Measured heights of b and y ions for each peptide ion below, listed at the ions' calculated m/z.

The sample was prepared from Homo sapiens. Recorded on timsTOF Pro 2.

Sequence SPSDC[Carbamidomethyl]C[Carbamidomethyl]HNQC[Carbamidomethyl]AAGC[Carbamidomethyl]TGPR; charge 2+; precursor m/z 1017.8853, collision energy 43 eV
* 329.19 <32> "y3"
* 590.27 <31> "y5"
* 844.27 <63> "b7"
* 949.40 <38> "y9"
* 1077.46 <32> "y10"
* 1086.37 <30> "b9"
* 1191.50 <100> "y11"

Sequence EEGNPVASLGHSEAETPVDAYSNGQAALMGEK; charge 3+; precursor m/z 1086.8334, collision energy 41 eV
* 333.18 <40> "y3"
* 430.16 <58> "b4"
* 464.22 <37> "y4"
* 577.30 <42> "y5"
* 626.28 <49> "b6"
* 634.80 <61> "y12 2+"
* 648.34 <27> "y6"
* 719.38 <56> "y7"
* 784.35 <45> "b8"
* 804.86 <38> "b16 2+"
* 825.89 <57> "y16 2+"
* 876.42 <23> "y17 2+"
* 897.43 <34> "b9"
* 904.46 <30> "y9"
* 954.45 <23> "b10"
* 960.43 <56> "b19 2+"
* 995.95 <30> "b20 2+"
* 1018.50 <100> "y10"
* 1077.48 <34> "b21 2+"
* 1105.53 <30> "y11"
* 1281.59 <45> "y25 2+"
* 1339.63 <15> "y13"

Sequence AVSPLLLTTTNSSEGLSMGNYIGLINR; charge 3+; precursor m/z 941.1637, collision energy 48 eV
* 402.25 <53> "y3"
* 572.35 <34> "y5"
* 581.37 <43> "b6"
* 619.32 <100> "y11 2+"
* 685.44 <50> "y6"
* 694.45 <39> "b7"
* 795.50 <53> "b8"
* 848.50 <26> "y7"
* 896.55 <24> "b9"
* 962.54 <4> "y8"
* 1019.56 <26> "y9"
* 1150.60 <26> "y10"
* 1237.64 <33> "y11"

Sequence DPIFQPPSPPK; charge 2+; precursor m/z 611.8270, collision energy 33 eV
* 326.17 <57> "b3"
* 341.22 <56> "y3"
* 428.25 <43> "y4"
* 473.24 <39> "b4"
* 525.30 <100> "y5"
* 601.30 <38> "b5"
* 622.36 <64> "y6"
* 750.41 <24> "y7"
* 897.48 <32> "y8"
* 1010.57 <23> "y9"

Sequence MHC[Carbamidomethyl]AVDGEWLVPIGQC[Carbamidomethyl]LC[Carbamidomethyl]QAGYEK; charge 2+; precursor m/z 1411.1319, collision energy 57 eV
* 439.22 <68> "y3"
* 567.28 <78> "y5"
* 714.27 <51> "b6"
* 771.29 <80> "b7"
* 855.37 <33> "y7"
* 900.33 <19> "b8"
* 1086.41 <100> "b9"
* 1128.48 <53> "y9"
* 1199.50 <38> "b10"
* 1298.57 <54> "b11"
* 1313.56 <40> "y11"
* 1523.70 <30> "y13"

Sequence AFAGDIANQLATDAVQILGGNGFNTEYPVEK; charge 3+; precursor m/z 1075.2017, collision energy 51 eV
* 276.16 <100> "y2"
* 462.20 <100> "b5"
* 472.28 <80> "y4"
* 575.28 <64> "b6"
* 635.34 <72> "y5"
* 979.47 <52> "y8"
* 1288.62 <72> "b13"
* 1289.64 <29> "y24 2+"
* 1637.82 <20> "y15"

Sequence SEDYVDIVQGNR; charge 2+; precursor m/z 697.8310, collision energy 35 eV
* 289.16 <54> "y2"
* 332.11 <47> "b3"
* 346.18 <40> "y3"
* 474.24 <92> "y4"
* 495.17 <19> "b4"
* 573.31 <52> "y5"
* 594.24 <50> "b5"
* 686.39 <100> "y6"
* 709.27 <34> "b6"
* 801.42 <57> "y7"
* 822.35 <29> "b7"
* 900.49 <55> "y8"
* 1063.55 <7> "y9"
* 1178.58 <24> "y10"

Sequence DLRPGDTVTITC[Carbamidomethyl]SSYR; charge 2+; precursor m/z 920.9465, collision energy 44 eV
* 385.22 <26> "b3"
* 654.32 <100> "b6"
* 672.28 <26> "y5"
* 773.32 <70> "y6"
* 854.44 <32> "b8"
* 886.41 <18> "y7"
* 987.46 <31> "y8"
* 1187.57 <5> "y10"
* 1503.71 <50> "b14"

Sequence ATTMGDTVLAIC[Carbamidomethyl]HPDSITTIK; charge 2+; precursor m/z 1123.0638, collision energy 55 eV
* 361.24 <87> "y3"
* 405.18 <65> "b4"
* 462.20 <85> "b5"
* 462.29 <65> "y4"
* 662.41 <68> "y6"
* 678.28 <79> "b7"
* 777.34 <38> "b8"
* 874.49 <100> "y8"
* 1171.58 <72> "y10"
* 1284.66 <37> "y11"
* 1355.70 <36> "y12"
* 1468.78 <54> "y13"

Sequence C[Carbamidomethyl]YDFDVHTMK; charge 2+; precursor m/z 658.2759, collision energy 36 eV
* 324.10 <100> "b2"
* 439.13 <65> "b3"
* 516.26 <43> "y4"
* 730.36 <71> "y6"
* 877.42 <56> "y7"
* 992.45 <14> "y8"

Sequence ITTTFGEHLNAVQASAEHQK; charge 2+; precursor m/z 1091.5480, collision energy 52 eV
* 275.17 <36> "y2"
* 412.23 <74> "y3"
* 541.27 <37> "y4"
* 612.31 <70> "y5"
* 699.34 <32> "y6"
* 770.38 <60> "y7"
* 887.43 <100> "b8"
* 898.44 <40> "y8"
* 997.51 <13> "y9"
* 1000.51 <31> "b9"
* 1068.54 <53> "y10"
* 1182.59 <54> "y11"
* 1284.66 <48> "b12"
* 1618.79 <25> "y15"

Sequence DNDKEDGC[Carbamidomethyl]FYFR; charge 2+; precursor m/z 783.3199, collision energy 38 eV
* 602.24 <54> "b5"
* 632.32 <100> "y4"
* 774.29 <43> "b7"
* 792.35 <25> "y5"
* 849.37 <33> "y6"
* 964.40 <37> "y7"
* 1093.44 <51> "y8"
* 1221.54 <24> "y9"

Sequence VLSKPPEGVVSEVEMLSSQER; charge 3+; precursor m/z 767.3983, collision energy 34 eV
* 360.19 <81> "y6 2+"
* 425.71 <100> "y7 2+"
* 428.29 <51> "b4"
* 432.22 <33> "y3"
* 503.80 <13> "b10 2+"
* 519.25 <47> "y4"
* 547.32 <95> "b11 2+"
* 606.28 <74> "y5"
* 719.37 <81> "y6"
* 725.89 <47> "b14 2+"
* 746.87 <72> "y13 2+"
* 808.46 <15> "b8"
* 850.41 <60> "y7"
* 907.52 <7> "b9"
* 936.95 <95> "y17 2+"
* 979.45 <88> "y8"
* 1006.59 <85> "b10"
* 1078.52 <25> "y9"